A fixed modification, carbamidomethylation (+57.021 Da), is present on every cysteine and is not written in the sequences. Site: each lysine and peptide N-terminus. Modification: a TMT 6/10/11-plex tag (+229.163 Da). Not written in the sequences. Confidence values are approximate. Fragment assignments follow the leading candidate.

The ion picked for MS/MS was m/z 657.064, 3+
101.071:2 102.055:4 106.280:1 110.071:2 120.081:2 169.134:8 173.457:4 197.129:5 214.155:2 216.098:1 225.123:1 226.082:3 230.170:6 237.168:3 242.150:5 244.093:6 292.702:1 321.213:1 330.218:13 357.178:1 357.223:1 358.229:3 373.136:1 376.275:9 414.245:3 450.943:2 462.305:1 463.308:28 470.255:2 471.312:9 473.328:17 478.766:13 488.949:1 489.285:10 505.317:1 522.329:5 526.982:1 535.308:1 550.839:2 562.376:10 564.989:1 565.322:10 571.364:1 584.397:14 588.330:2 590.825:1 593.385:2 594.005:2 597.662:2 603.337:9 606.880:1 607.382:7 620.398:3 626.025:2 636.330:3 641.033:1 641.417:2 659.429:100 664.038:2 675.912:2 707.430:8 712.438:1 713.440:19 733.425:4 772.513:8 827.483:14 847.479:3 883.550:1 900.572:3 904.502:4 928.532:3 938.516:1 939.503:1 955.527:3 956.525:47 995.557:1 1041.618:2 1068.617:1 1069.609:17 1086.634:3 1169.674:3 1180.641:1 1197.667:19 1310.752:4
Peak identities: 101.071 immonium Q | 102.055 immonium E | 169.134 int PV-CO | 197.129 int PV | 214.155 int LQ-CO | 216.098 int EN-CO | 226.082 int EN-H2O | 230.170 tag ion | 242.150 int LQ | 244.093 int EN | 321.213 y4-H2O++ | 330.218 y4++ | 357.178 int LEN | 358.229 b1 | 373.136 int ENE | 376.275 y1 | 463.308 y2 | 471.312 b2 | 562.376 y3 | 584.397 b3 | 641.417 y4-H2O | 659.429 y4 | 713.440 b4 | 772.513 y5 | 827.483 b5 | 883.550 y6-NH3 | 900.572 y6 | 928.532 a6 | 938.516 b6-H2O | 939.503 b6-NH3 | 956.525 b6 | 1041.618 a7 | 1069.609 b7 | 1169.674 a8 | 1180.641 b8-NH3 | 1197.667 b8 | 1310.752 b9
Possible sequences:
  QILENELQIPVSK	0.99
Formula: C83[13C]8H155N19[15N]2O26
Calculated mass: 1968.1661 Da
Intensity explained: 71%
Backbone bonds with an ion: 12 of 12
From protein: FAS-associated factor 1 (FAF1, Q9UNN5)
Residues: 127-139
Protein's organism: Homo sapiens
Measured neutral mass: 1968.170 Da

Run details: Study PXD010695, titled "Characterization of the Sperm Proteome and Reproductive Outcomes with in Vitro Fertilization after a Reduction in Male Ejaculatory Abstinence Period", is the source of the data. The sample comes from Homo sapiens. The sample: material: sperm from semen; clinical group: normal. The digesting enzyme was trypsin. Spectra were recorded on Orbitrap Fusion using HCD fragmentation.